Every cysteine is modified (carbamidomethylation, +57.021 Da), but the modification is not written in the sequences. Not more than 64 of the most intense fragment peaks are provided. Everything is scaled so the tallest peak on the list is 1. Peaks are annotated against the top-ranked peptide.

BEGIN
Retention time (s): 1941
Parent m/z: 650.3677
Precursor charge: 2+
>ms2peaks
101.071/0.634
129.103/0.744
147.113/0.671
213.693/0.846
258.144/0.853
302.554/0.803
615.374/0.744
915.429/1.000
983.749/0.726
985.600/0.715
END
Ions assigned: {"imm Q": 101.071, "y1-H2O": 129.103, "y1": 147.113, "y2-NH3": 258.144, "y6": 615.374, "y9": 985.600}
Match: ADQEKLGVAIQK
Conf.: 90%
Calculated mass: 1298.7194 Da
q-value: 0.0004
Precursor neutral mass: 1298.721 Da

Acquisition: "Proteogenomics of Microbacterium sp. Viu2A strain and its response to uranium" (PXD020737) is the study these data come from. The sample was sourced from Microbacterium sp. The sample: strain: Viu2A. Enzyme: trypsin. The measurements were made on Q Exactive HF.